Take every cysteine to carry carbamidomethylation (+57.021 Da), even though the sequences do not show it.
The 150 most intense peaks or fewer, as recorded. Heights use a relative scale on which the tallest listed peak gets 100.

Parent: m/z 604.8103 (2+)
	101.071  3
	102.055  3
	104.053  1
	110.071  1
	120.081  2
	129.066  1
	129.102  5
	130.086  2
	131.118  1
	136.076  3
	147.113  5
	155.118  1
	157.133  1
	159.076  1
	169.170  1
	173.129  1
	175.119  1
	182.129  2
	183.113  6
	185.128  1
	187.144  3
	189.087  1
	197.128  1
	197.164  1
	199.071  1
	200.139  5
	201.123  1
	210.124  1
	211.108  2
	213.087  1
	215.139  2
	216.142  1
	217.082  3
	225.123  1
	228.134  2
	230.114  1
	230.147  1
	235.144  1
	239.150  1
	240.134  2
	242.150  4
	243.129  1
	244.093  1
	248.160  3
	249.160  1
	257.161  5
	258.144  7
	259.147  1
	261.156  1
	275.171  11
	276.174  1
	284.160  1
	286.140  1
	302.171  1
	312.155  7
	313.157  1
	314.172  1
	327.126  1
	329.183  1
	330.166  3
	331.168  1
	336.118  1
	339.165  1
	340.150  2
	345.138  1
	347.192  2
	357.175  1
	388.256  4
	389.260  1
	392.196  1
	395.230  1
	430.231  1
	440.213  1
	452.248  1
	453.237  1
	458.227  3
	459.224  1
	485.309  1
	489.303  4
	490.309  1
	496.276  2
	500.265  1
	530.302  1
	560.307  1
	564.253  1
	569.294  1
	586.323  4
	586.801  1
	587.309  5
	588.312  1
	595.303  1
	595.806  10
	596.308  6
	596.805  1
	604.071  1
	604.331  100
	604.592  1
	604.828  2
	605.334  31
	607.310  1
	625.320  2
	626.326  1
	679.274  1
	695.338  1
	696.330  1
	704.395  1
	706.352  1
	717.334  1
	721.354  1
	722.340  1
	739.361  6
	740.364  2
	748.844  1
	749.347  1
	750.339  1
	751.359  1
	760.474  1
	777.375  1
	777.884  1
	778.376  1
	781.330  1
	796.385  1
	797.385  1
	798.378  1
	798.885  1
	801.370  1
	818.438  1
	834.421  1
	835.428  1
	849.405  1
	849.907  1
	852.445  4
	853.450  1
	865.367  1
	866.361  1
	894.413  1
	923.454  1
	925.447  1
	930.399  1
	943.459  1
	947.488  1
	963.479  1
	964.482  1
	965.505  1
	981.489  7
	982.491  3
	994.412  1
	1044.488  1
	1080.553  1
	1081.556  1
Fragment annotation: y1 +K 147.113 | y2 +T 248.160 | y3 +F 395.230 | y4 +T 496.276 | y5 +E 625.320 | y6 +N 739.361 | y7 +L 852.445 | y8 +E 981.489 | y9 +V 1080.553 | b2 +QV 228.134 | b3 +E 357.175 | y1-H2O 129.102 | y1-NH3 130.086 | y2-H2O 230.147 | y5-H2O 607.310 | y6-H2O 721.354 | y6-NH3 722.340 | y8-H2O 963.479 | b2-H2O 210.124 | b2-NH3 211.108 | b3-H2O 339.165 | b3-NH3 340.150 | b4-H2O 452.248 | b4-NH3 453.237 | b6-H2O 695.338 | b7-H2O 796.385 | b8-H2O 943.459 | a1 101.071 | a2 200.139 | a3 329.183 | p-H2O++ 595.806 | int. NET 345.138 | int. LNET 458.227 | imm(E) 102.055 | imm(F) 120.081 | y2 iso1 249.160 | p-H2O++ iso1 596.308 | p-H2O++ iso2 596.805 | y5 iso1 626.326 | y6 iso1 740.364 | b7-H2O iso1 797.385 | y7 iso1 853.450 | y8-H2O iso1 964.482 | y8 iso1 982.491 | y9 iso1 1081.556
Candidate sequences:
  QVELNETFTK, 99%
PTMs: none
Precursor mass error: -2.0 ppm
Bond coverage: 9 of 9
Protein match: DUF58 domain-containing protein (DW712_12770, A0A139KQL0)
Location: 254-263
Species: Bacteroides intestinalis
Observed mass: 1207.606 Da
Order not fixed by the main ion series: none

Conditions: Proteins were subjected to digestion with trypsin. Instrument: Orbitrap Exploris 480, HCD.